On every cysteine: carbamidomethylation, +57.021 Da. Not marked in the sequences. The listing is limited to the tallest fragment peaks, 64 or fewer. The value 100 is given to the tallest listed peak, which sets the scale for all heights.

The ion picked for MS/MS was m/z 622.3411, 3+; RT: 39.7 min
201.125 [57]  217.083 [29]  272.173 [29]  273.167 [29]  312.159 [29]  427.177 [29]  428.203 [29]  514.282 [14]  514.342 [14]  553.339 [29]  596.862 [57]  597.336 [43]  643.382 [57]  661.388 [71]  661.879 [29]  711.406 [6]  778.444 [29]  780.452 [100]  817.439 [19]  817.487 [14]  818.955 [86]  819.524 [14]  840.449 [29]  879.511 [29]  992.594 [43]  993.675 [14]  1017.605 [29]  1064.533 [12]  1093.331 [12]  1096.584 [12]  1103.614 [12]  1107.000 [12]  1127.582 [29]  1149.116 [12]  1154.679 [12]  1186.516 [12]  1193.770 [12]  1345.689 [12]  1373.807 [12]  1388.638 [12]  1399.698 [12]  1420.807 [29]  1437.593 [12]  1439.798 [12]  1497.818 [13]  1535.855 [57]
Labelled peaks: y6 643.38, y7 780.45, y8 879.51, y9 992.59, y10^2 553.34, y11^2 596.86, y12^2 661.39, y13 1420.81, y14 1535.86, y15^2 818.96, b3-18 312.16, b4-18 427.18, a2 201.13, TD internal 217.08
Potential peptides:
#1 EVTDVESLIVHGLNALR (0.99)
Mods: none
Formula: C81H137N23O27
Mass error: -2.1 ppm
Intensity explained: 55%
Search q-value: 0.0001
Precursor neutral mass: 1864.001 Da
Order not shown by the fragments: E1-V2, G12-R17

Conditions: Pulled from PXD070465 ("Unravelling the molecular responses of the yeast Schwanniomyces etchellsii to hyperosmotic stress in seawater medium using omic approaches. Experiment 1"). The sample: organism: Schwanniomyces etchellsii; strain: CECT 11406; material: yeast cells. Protein digestion was performed with trypsin. Instrument: TripleTOF 6600+.